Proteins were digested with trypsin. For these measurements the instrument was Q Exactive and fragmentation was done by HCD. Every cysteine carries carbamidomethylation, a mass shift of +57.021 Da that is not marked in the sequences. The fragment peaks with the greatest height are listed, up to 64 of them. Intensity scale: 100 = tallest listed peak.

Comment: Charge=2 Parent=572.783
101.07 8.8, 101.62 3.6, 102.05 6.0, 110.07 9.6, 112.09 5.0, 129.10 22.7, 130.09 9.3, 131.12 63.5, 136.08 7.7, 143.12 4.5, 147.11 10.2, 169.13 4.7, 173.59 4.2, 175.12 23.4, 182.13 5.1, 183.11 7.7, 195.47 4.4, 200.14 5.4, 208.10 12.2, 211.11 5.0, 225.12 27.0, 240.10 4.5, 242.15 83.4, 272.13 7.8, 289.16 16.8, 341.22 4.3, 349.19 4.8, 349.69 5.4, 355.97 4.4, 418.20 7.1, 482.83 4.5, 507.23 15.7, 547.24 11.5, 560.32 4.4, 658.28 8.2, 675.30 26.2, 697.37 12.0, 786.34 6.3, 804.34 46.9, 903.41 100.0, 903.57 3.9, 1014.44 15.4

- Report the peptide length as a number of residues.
  Its length is 9 residues.

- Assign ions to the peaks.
  101.07,imm(Q)
102.05,imm(E)
112.09,imm(R-17)
175.12,y1
225.12,b2-17
242.15,b2
272.13,y2-17
289.16,y2
341.22,b3
418.20,y3
507.23,y8-18(2+)
547.24,y4
658.28,y5-17
675.30,y5
786.34,y6-18
804.34,y6
903.41,y7
1014.44,y8-17

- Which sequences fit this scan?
  LQVEQEENR (99%)

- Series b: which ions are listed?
  b2 and b3.

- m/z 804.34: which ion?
  The peak at m/z 804.34 belongs to y6, i.e. the last 6 residues (EQEENR), charge 1+.

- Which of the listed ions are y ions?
  y1, y2, y3, y4, y5, y6 and y7.